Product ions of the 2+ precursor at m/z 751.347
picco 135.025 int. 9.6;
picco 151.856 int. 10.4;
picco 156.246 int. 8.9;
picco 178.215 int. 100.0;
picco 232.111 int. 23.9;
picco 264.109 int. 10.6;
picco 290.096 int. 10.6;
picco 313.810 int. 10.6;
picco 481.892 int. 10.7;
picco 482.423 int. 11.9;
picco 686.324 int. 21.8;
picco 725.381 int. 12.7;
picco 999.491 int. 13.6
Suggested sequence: C(cam)VQDAK(gg)GGSFYR
How sure: toss-up
Measured neutral mass: 1500.679 Da
Assignments: 232.111 = a(2), 686.324 = y(6), 999.491 = y(8)

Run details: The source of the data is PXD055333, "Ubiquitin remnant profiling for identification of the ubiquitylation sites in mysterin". Source organism: Homo sapiens. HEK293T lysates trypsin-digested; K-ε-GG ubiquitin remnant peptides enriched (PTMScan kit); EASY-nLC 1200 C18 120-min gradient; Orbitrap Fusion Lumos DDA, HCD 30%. Sample details: strain: HEK293T; material: cells; extract: K-ε-GG ubiquitin remnant peptide enrichment. Enzyme: trypsin. Run on Orbitrap Fusion Lumos, fragmented with HCD.